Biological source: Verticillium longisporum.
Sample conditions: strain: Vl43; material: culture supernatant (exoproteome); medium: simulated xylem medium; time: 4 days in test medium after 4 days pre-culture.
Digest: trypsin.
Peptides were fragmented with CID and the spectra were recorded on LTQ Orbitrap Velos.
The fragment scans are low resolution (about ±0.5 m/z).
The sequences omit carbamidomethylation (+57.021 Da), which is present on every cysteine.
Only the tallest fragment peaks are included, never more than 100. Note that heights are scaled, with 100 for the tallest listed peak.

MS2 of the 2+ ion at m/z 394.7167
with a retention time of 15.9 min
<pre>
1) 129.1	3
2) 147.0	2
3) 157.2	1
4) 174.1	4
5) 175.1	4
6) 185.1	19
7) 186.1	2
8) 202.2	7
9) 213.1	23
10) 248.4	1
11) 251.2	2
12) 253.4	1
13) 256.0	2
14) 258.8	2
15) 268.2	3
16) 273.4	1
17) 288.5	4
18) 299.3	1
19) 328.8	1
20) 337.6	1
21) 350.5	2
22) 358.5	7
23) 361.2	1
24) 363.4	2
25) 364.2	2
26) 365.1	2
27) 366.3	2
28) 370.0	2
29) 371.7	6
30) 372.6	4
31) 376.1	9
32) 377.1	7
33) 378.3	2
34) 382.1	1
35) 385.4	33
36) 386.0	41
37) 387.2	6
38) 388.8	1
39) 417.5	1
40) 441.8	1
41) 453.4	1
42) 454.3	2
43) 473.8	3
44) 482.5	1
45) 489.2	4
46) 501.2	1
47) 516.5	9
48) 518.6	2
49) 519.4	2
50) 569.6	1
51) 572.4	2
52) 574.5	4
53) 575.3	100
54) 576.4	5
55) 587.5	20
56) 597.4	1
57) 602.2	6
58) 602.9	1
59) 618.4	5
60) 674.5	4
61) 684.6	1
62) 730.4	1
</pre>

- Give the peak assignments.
  - y1, 175.1
- y2, 288.5
- y4, 516.5
- y4++, 258.8
- y5, 587.5
- y6, 674.5
- b2, 202.2
- b2-NH3, 185.1
- a2, 174.1
- parent-H2O++, 386.0

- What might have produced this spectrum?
  NSAEVLR
Chance of being right: 99%
Close rivals: none found

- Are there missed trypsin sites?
  No missed cleavages.

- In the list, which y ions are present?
  y1, y2, y4, y5 and y6.

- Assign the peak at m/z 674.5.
  What appears at m/z 674.5 is y6, namely the last 6 residues (SAEVLR), charge 1+.

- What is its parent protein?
  D-xylose 1-dehydrogenase (NADP(+), D-xylono-1,5-lactone-forming) (BN1708_007843, A0A0G4MWQ0), residues 554 to 560; it is shared, with other genes numbering 5.